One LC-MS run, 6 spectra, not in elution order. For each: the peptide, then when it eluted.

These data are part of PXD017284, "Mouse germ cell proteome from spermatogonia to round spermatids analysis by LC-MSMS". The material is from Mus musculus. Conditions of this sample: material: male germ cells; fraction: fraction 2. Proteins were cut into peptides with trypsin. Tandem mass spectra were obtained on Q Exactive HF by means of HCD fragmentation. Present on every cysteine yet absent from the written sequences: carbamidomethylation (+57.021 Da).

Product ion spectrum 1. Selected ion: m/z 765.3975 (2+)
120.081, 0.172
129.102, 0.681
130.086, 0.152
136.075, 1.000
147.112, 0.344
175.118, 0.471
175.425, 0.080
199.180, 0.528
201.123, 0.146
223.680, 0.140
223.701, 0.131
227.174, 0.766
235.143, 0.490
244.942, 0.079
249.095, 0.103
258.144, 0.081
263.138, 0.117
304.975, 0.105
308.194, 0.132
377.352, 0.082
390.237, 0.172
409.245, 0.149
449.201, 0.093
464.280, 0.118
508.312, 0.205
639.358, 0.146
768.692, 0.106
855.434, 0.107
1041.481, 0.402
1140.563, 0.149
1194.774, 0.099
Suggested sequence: LLYVADTN(deam)NHQIK
ID confidence: 95%
Peak identities:
129.10,y1-H2O
130.09,y1-NH3
136.08,Y immonium
147.11,y1
199.18,a2
227.17,b2
235.14,YV-CO internal
263.14,YV internal
390.24,b3
449.20,YVAD internal
639.36,y5
855.43,y7
1041.48,y9
1140.56,y10
Elution time: 41.3 minutes

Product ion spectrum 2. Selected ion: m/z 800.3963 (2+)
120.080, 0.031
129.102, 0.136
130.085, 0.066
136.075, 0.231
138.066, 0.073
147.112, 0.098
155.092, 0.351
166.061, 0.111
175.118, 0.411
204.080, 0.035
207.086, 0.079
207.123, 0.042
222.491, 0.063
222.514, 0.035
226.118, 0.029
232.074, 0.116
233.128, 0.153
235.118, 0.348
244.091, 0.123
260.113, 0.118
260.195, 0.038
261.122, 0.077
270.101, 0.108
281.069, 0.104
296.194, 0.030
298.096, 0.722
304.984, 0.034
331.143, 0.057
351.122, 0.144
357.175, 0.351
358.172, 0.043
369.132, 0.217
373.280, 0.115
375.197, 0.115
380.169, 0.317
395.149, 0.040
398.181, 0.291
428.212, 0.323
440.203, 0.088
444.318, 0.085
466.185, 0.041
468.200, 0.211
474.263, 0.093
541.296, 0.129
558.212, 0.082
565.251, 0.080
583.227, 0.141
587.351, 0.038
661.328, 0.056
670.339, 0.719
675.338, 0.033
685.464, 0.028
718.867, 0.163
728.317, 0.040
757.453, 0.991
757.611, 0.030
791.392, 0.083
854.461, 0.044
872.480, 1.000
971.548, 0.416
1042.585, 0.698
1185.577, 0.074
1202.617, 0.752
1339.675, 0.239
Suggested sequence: YPHCAVN(deam)GLLVAER
ID confidence: 99%
Peak identities:
136.08,Y immonium
175.12,y1
204.08,CA-CO internal
207.12,PH-CO internal
232.07,CA internal
233.13,a2
235.12,PH internal
261.12,b2
270.10,HC-CO internal
298.10,HC internal
331.14,CAV internal
358.17,y3-NH3
369.13,HCA internal
375.20,y3
380.17,b3-H2O
395.15,PHC internal
398.18,b3
466.19,PHCA internal
468.20,HCAV internal
474.26,y4
558.21,b4
565.25,PHCAV internal
587.35,y5
670.34,y12^2
718.87,y13^2
728.32,b6
757.45,y7
791.39,precursor-H2O^2
872.48,y8
971.55,y9
1042.59,y10
1202.62,y11
1339.68,y12
Elution time: 49.0 minutes

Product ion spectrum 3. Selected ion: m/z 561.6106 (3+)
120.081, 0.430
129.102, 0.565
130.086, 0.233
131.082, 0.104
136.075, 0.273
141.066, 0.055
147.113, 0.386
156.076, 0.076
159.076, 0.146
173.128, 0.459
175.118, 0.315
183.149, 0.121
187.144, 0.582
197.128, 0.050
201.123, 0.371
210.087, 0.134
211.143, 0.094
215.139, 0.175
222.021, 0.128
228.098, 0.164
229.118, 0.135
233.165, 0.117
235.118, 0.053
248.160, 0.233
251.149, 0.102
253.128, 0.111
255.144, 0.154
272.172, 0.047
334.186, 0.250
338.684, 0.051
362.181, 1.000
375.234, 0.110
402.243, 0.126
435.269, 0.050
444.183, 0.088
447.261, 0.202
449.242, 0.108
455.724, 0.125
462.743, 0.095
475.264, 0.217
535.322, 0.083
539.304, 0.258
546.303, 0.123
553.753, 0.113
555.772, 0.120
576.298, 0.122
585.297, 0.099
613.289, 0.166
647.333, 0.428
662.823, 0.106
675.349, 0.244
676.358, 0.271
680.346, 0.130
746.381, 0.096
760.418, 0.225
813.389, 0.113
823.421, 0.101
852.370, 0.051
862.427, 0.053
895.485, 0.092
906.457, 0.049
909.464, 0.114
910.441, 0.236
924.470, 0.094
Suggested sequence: GTSLVDADTFHHQVR
ID confidence: 99%
Peak identities:
120.08,F immonium
131.08,a2
141.07,b2-H2O
159.08,b2
175.12,y1
228.10,b3-H2O
338.68,y5^2
402.24,y3
462.74,y7^2
539.30,y4
555.77,y9^2
613.29,y10^2
662.82,y11^2
676.36,y5
813.39,y14^2
823.42,y6
906.46,y7-H2O
924.47,y7
Elution time: 36.5 minutes

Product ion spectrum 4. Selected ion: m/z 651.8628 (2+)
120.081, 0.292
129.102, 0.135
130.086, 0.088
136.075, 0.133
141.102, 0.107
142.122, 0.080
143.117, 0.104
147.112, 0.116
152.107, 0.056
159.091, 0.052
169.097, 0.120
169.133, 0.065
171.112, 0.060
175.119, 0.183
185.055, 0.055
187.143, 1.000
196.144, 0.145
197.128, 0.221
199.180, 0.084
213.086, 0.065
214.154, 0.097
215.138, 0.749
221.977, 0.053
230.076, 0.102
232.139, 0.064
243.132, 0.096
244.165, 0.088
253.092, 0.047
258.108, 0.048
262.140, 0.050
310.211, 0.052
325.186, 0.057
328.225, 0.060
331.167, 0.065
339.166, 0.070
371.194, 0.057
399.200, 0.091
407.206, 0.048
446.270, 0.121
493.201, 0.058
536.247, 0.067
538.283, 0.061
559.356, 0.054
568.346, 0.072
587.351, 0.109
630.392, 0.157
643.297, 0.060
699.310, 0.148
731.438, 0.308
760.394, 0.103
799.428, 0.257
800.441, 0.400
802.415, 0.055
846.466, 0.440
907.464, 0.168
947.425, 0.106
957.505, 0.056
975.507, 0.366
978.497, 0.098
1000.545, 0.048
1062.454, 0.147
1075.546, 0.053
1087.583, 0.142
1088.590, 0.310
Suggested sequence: TLLEN(deam)TAITIGR
ID confidence: 99%
Peak identities:
143.12,IG-CO internal
171.11,IG internal
175.12,y1
187.14,a2
197.13,b2-H2O
215.14,b2
232.14,y2
243.13,LE internal
310.21,b3-H2O
328.23,b3
446.27,y4
559.36,y5
630.39,y6
731.44,y7
846.47,y8
957.51,y9-H2O
975.51,y9
1088.59,y10
Elution time: 60.9 minutes

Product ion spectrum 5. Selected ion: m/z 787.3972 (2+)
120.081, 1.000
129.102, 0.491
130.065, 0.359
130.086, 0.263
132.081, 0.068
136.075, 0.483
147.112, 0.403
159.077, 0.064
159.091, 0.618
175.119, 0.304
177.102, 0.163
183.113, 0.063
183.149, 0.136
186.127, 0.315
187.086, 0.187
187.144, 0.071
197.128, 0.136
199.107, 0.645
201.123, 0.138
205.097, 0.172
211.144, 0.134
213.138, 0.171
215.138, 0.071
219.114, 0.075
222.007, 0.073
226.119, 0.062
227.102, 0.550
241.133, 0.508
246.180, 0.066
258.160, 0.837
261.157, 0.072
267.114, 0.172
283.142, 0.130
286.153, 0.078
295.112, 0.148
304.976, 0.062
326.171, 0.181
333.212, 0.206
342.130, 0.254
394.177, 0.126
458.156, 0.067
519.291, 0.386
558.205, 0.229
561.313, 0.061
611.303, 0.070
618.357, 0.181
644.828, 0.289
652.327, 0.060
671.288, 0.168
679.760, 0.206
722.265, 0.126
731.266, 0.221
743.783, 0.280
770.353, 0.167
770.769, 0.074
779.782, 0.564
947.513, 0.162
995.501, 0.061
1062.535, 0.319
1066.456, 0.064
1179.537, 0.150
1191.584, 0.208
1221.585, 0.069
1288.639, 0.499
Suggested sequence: WVPEN(deam)SEIVWSVK
ID confidence: 99%
Peak identities:
129.10,y1-H2O
130.09,y1-NH3
147.11,y1
159.09,W immonium
246.18,y2
258.16,a2
286.15,b2
326.17,VPE internal
333.21,y3
342.13,PEN(deam) internal
519.29,y4
558.21,PEN(deam)SE internal
618.36,y5
644.83,y11^2
671.29,PEN(deam)SEI internal
947.51,y8
1062.54,y9
1191.58,y10
1288.64,y11
Elution time: 75.5 minutes

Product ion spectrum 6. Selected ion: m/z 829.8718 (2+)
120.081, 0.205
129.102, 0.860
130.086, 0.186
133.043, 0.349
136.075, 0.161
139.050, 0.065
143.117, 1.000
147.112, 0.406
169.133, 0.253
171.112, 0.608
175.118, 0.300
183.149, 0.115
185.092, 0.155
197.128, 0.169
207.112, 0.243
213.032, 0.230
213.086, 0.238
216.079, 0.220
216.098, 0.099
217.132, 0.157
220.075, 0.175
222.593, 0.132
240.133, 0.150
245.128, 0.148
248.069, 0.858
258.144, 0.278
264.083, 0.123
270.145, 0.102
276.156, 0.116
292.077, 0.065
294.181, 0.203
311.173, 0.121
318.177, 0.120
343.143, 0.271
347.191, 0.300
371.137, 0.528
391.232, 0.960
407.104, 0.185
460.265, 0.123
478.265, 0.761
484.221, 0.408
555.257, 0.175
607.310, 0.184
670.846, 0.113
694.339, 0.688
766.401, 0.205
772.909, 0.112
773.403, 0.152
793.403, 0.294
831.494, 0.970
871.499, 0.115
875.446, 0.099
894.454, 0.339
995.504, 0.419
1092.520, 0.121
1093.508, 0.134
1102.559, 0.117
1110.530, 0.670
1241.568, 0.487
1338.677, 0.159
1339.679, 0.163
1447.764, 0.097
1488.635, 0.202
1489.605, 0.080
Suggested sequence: GISCMN(deam)TTVSESPFK
ID confidence: 99%
Peak identities:
120.08,F immonium
129.10,y1-H2O
130.09,y1-NH3
133.04,C(cam) immonium
143.12,a2
147.11,y1
171.11,b2
185.09,SP internal
217.13,PF-CO internal
220.08,SC-CO internal
240.13,b3-H2O
245.13,PF internal
248.07,SC internal
258.14,b3
264.08,CM-CO internal
292.08,CM internal
294.18,y2
391.23,y3
407.10,CMN(deam) internal
478.27,y4
607.31,y5
694.34,y6
793.40,y7
894.45,y8
995.50,y9
1092.52,y10-H2O
1093.51,y10-NH3
1110.53,y10
1241.57,y11
1488.64,y13
Elution time: 57.1 minutes